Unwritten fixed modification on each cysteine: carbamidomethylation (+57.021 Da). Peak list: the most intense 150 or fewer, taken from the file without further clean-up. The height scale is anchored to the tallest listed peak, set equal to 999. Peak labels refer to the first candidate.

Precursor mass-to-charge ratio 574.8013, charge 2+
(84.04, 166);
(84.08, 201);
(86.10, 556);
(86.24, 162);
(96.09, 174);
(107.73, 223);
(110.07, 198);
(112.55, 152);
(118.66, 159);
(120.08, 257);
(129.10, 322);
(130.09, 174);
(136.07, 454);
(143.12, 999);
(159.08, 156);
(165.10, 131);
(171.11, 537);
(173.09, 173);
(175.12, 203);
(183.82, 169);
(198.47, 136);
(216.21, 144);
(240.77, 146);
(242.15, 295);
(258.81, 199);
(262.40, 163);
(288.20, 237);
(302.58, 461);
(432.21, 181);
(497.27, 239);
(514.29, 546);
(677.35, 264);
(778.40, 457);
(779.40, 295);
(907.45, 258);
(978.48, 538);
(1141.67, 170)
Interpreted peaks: y1 +R 175.12; y2 +L 288.20; y4 +PE 514.29; y5 +Y 677.35; y6 +T 778.40; y7 +E 907.45; y8 +A 978.48; b2 +GI 171.11; b3 +A 242.15; y4-17 497.27; a2 143.12; imm E-18 84.04; imm L/I 86.10; imm Y 136.07; y6 iso1 779.40
First choice: GIAETYPELR (confidence 0.99)
Mass error: +0.6 ppm | Cleavages seen: 7 of 9 | From protein: Trehalase (ASPBRDRAFT_120012, A0A1L9US54) | Taxon: Aspergillus brasiliensis

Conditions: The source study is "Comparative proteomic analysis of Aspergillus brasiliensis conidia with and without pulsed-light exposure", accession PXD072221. Taxonomy: Aspergillus brasiliensis CBS 101740. Recorded for this sample: strain: CBS 101740; material: conidia; treatment: untreated control; dose: 0 J/cm2. Peptides were produced with trypsin as the protease. Acquisition was done on Q Exactive HF.